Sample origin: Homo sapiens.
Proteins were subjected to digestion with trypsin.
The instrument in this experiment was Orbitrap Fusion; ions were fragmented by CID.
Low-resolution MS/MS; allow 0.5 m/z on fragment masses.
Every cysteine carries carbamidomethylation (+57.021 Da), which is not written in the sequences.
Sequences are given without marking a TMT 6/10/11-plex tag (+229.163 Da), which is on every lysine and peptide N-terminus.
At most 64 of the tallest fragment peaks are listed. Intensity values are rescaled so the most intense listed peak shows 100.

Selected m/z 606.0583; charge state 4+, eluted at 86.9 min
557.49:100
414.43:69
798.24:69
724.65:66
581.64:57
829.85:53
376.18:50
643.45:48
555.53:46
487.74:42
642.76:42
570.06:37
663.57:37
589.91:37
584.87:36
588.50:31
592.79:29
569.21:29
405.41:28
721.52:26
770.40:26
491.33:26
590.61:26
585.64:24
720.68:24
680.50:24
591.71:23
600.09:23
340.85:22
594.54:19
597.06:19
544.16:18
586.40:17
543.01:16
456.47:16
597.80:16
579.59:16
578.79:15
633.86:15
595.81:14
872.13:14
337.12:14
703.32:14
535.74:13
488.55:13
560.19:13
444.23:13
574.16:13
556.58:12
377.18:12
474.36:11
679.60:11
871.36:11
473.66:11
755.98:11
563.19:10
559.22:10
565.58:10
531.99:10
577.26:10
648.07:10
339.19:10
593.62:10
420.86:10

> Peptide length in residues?
The peptide is 15 residues long.

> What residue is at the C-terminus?
Lysine, K.

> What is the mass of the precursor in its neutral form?
2420.204 Da, calculated as (m/z − 1.00728) × 4.

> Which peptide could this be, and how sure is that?
HTLVM[Oxidation]FYAPWCPHCK
Reliability: 99%

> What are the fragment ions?
b5++	414.43
y10++	798.24
y9++	724.65
y11+++ or b3+	581.64
y1+	376.18
b6++	487.74
y8++	642.76
b7++	569.21
y4+	770.40
b4+	680.50
b4++	340.85
y1+ isotope	377.18
y11++	871.36
a1+	339.19

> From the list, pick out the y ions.
y1, y4, y8, y9, y10 and y11.

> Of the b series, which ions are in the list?
b4, b5, b6 and b7.

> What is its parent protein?
Protein disulfide-isomerase A5 (PDIA5, Q14554), residues 416 to 430.

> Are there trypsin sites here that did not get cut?
None were missed.